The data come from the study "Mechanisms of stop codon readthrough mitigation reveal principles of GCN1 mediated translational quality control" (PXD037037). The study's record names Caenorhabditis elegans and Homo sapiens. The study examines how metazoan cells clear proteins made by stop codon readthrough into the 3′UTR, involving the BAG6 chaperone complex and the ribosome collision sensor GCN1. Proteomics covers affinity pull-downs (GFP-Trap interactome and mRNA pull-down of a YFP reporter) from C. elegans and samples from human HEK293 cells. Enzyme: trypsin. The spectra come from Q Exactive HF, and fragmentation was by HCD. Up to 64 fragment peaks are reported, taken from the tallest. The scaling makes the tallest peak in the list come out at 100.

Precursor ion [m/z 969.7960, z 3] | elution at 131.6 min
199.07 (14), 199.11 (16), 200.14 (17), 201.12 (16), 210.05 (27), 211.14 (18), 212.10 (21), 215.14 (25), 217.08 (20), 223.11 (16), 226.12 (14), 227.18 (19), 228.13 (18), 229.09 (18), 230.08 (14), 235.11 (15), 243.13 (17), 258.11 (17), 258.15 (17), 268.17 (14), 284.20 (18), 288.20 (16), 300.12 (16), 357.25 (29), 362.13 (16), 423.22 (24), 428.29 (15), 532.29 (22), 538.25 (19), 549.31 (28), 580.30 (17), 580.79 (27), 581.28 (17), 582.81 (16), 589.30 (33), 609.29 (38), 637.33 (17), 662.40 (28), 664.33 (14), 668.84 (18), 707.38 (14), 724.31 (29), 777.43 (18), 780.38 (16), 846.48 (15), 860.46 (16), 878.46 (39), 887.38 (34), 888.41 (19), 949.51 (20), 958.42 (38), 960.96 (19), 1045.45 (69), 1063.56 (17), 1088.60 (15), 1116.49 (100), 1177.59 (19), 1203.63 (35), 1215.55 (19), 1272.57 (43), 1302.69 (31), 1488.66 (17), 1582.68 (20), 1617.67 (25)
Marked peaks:
- 423.22: y3
- 538.25: y4
- 609.29: y5
- 724.31: y6
- 887.38: y7
- 958.42: y8
- 1045.45: y9
- 1116.49: y10
- 1215.55: y11
- 1272.57: y12
- 1488.66: y14
- 1617.67: y15
- 228.13: b2
- 549.31: b5
- 662.40: b6
- 777.43: b7
- 949.51: b9
- 1063.56: b10
- 1177.59: b11
- 589.30: b11 2+
- 258.15: y2-H2O
- 532.29: b5-NH3
- 860.46: b8-H2O
- 580.30: b11-H2O 2+
- 580.79: b11-NH3 2+
- 637.33: b12-NH3 2+
- 200.14: a2
- 199.07: internal DT-H2O
- 215.14: internal IE-CO
- 217.08: internal DT
- 227.18: internal LI
- 229.09: internal NN
- 235.11: internal AY
- 243.13: internal IE
Rank 1: QVHALIDTANNIEDTGVASAYDADFEK
Posterior probability: 98%
Alternatives: none close
Molecular formula: C125H191N33O47
Theoretical neutral mass: 2906.3570 Da
Precursor error: +3.1 ppm
Share of listed intensity explained: 61%
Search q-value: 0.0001
Protein: Laminin subunit beta-1 (lam-1, O44565)
Position in protein: 1210-1236
Taxon: Caenorhabditis elegans
Stretches of unproven order: Q1-V2, H3-L5, T8-A9, D14-T15, F25-K27